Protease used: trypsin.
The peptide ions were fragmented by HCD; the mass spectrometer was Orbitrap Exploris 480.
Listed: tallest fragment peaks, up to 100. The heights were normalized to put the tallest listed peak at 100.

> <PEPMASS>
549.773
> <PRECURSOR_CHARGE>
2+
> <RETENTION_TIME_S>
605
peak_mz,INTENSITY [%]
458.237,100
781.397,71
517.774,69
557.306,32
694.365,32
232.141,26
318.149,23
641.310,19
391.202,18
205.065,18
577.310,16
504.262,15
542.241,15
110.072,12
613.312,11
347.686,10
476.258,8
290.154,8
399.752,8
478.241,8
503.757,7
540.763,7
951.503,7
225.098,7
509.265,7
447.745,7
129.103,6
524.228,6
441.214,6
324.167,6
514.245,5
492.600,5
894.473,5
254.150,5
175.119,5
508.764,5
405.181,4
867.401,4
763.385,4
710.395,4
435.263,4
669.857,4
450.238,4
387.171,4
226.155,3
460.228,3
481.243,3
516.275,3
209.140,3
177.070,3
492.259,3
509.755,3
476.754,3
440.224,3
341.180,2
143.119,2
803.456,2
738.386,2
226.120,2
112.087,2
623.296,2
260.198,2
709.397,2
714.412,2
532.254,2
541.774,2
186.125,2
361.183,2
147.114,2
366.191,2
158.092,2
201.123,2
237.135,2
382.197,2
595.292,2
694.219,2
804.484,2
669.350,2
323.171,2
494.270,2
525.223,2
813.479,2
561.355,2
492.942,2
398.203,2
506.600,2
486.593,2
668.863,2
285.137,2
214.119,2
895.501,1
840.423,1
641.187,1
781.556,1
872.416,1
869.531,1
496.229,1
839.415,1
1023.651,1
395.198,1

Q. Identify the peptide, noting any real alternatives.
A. M[Oxidation]GISHVPEGR
Confidence in the match: 0.99

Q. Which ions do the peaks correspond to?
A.
458.237 → y4
781.397 → y7
517.774 → prec-CH4SO++
557.306 → y5
694.365 → y6
232.141 → y2
318.149 → b3
641.310 → b6
391.202 → y7++
205.065 → b2
577.310 → b6-CH4SO
542.241 → b5
110.072 → H immonium
613.312 → a6
347.686 → y6++
476.258 → y9++
290.154 → a3
478.241 → b5-CH4SO
540.763 → prec-H2O++
951.503 → y9
225.098 → int. SH
447.745 → y8++
524.228 → b5-H2O
441.214 → y4-NH3
324.167 → int. SHV
514.245 → a5
254.150 → b3-CH4SO
175.119 → y1
405.181 → b4
867.401 → b8
763.385 → y7-H2O
387.171 → b4-H2O
209.140 → int. HV-CO
177.070 → a2
440.224 → y4-H2O
341.180 → b4-CH4SO
112.087 → R-NH3 immonium
623.296 → b6-H2O
361.183 → y3
158.092 → y1-NH3
201.123 → int. IS
237.135 → int. HV
382.197 → y7-H2O++
840.423 → a8 M+1
839.415 → a8

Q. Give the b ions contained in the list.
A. b2, b3, b4, b5, b6 and b8.

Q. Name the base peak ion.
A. m/z 458.237: y4, the last 4 residues (PEGR), charge 1+.

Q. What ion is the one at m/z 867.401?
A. Peak at m/z 867.401, assigned b8: the first 8 residues (MGISHVPE), charge 1+.

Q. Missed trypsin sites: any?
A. Count: 0.